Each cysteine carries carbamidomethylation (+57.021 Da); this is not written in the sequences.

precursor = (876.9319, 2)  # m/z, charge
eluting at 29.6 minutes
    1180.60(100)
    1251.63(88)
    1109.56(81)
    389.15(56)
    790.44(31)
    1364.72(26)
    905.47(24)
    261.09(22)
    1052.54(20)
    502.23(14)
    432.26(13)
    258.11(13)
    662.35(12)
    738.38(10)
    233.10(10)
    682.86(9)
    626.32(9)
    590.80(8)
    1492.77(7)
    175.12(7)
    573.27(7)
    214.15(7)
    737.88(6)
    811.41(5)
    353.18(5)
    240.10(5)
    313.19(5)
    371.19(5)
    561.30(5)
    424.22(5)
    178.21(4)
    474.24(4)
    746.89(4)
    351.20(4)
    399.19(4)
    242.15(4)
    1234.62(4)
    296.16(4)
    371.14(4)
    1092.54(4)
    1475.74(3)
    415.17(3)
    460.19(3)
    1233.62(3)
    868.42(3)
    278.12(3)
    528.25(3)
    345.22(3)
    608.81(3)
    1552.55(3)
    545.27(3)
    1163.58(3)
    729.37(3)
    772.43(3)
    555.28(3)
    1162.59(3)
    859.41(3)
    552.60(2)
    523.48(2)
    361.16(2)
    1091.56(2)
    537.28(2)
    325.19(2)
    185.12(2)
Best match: MEQLAAGFDKTESGLR
Estimated confidence: almost certain, 99%
Modifications: none
Formula: C74H121N21O26S
Monoisotopic mass: 1751.8512 Da
Intensity explained: 92%
Cleavages seen: 14 of 15
Precursor neutral mass: 1751.849 Da
Residues the ladder does not order: G14-L15
What each peak is:
m/z 1180.60: y11
m/z 1251.63: y12
m/z 1109.56: y10
m/z 389.15: b3
m/z 790.44: y7
m/z 1364.72: y13
m/z 905.47: y8
m/z 261.09: b2
m/z 1052.54: y9
m/z 502.23: b4
m/z 432.26: y4
m/z 258.11: internal EQ
m/z 662.35: y6
m/z 738.38: y14-NH3²⁺
m/z 233.10: a2
m/z 682.86: y13²⁺
m/z 626.32: y12²⁺
m/z 590.80: y11²⁺
m/z 1492.77: y14
m/z 175.12: y1
m/z 573.27: b5
m/z 214.15: internal QL-CO
m/z 737.88: y14-H2O²⁺
m/z 811.41: y15²⁺
m/z 353.18: internal EQL-H2O
m/z 240.10: internal EQ-H2O
m/z 313.19: internal QLA
m/z 371.19: internal EQL
m/z 561.30: y5
m/z 474.24: a4
m/z 746.89: y14²⁺
m/z 242.15: internal QL
m/z 1234.62: y12-H2O+i
m/z 371.14: b3-H2O
m/z 1092.54: y10-NH3
m/z 1475.74: y14-NH3
m/z 1233.62: y12-H2O
m/z 868.42: precursor-NH3²⁺
m/z 345.22: y3
m/z 545.27: a5
m/z 1163.58: y11-NH3
m/z 772.43: y7-H2O
m/z 555.28: y10²⁺
m/z 1162.59: y11-H2O
m/z 361.16: a3

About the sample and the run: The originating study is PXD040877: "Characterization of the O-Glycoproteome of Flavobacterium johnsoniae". Species of origin: Flavobacterium johnsoniae UW101. Recorded for this sample: strain: UW101; extract: SDS-PAGE gel bands, trypsin digest. The peptides result from digestion with trypsin. Data were collected on Orbitrap Fusion Lumos.